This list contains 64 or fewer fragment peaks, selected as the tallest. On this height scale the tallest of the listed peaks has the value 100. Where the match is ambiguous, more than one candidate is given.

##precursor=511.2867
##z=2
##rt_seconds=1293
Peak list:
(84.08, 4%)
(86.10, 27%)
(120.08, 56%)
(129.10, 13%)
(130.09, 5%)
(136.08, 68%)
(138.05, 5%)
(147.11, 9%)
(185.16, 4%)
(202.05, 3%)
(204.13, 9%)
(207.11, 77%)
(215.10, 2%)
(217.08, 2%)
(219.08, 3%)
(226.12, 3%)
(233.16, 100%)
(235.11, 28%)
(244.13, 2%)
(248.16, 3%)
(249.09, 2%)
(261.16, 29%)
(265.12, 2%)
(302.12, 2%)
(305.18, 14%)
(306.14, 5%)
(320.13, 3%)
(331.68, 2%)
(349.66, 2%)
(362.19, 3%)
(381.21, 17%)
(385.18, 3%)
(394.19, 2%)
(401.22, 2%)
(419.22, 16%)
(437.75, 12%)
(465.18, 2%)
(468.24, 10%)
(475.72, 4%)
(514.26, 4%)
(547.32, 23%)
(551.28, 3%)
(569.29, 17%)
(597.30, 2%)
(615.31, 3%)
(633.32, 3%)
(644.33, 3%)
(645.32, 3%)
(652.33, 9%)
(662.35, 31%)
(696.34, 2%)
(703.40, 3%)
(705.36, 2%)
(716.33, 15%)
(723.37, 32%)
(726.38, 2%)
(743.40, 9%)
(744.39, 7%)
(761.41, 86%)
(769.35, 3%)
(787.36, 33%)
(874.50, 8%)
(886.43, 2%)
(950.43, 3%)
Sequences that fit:
1. FIVDKGNTK (confident)
Mass error: -1.5 ppm
Share of listed intensity explained: 54%
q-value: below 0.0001
Neutral mass: 1020.559 Da
Marked peaks: 147.11 [y(1)], 248.16 [y(2)], 419.22 [y(4)], 547.32 [y(5)], 662.35 [y(6)], 331.68 [y(6)^2], 761.41 [y(7)], 381.21 [y(7)^2], 874.50 [y(8)], 437.75 [y(8)^2], 261.16 [b(2)], 129.10 [y(1)-18], 130.09 [y(1)-17], 401.22 [y(4)-18], 644.33 [y(6)-18], 645.32 [y(6)-17], 743.40 [y(7)-18], 744.39 [y(7)-17], 233.16 [a(2)], 215.10 [int. VD], 244.13 [int. DK], 84.08 [imm(K-17)], 86.10 [imm(L/I)], 120.08 [imm(F)]
Likely interfering peptide: AYAM(ox)TYTGK (2+, m/z 511.24): 204.13 [y(2)], 235.11 [b(2)], 305.18 [y(3)], 306.14 [b(3)], 468.24 [y(4)], 569.29 [y(5)], 716.33 [y(6)], 787.36 [y(7)], 950.43 [y(8)]

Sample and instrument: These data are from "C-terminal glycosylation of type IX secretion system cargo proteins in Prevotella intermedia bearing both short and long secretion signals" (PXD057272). The sample was taken from Prevotella intermedia ATCC 25611 = DSM 20706. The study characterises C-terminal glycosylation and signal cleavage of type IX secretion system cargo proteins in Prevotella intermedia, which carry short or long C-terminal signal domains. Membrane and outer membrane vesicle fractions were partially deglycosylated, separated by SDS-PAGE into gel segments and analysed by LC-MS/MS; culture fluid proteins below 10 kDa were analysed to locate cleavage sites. The sample: strain: ATCC 25611; medium: brain-heart infusion and tryptic soy broth with hemin, vitamin K and cysteine; time: 24 h growth. Cleavage enzyme: trypsin. Run on Orbitrap Fusion Lumos.